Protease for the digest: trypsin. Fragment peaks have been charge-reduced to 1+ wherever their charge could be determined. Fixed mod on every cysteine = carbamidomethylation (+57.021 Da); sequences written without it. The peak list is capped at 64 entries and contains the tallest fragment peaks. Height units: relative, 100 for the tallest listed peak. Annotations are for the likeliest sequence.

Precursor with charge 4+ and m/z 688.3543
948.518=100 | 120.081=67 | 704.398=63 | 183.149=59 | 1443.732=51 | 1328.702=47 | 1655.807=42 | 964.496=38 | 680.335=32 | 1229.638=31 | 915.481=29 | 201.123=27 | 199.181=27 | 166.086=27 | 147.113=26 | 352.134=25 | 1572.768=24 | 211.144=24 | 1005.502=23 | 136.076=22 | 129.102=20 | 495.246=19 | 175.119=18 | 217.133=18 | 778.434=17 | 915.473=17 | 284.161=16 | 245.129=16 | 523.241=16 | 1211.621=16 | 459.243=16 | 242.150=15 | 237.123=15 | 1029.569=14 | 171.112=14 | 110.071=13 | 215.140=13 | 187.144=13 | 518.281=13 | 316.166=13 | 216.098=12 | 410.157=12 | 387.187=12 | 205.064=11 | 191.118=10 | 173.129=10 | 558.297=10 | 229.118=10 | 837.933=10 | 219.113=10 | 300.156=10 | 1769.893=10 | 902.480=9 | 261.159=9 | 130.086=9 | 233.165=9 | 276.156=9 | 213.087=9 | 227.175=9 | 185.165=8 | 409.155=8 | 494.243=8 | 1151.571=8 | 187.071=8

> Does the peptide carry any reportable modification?
No, none.

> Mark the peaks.
147.113: y1 +K, 276.156: y2 +E, 518.281: y4 +LE, 964.496: y8, 217.133: b5^3, 915.481: b7 +EH, 558.297: b9^2 +LS, 1229.638: b10 +N, 1328.702: b11 +V, 1443.732: b12 +D, 1572.768: b13 +E, 129.102: y1-18, 130.086: y1-17, 387.187: y3-18, 1211.621: b10-18, 1655.807: b14-18, 1769.893: b15-17, 300.156: int LGE, 110.071: immonium H, 120.081: immonium F

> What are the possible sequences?
RHELIEHLSNVDETLGELFLEEK
Est. probability: 99%

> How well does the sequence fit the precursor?
The expected m/z is 688.3553, making the error -1.5 ppm.

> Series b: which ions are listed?
b5, b7, b9, b10, b11, b12 and b13.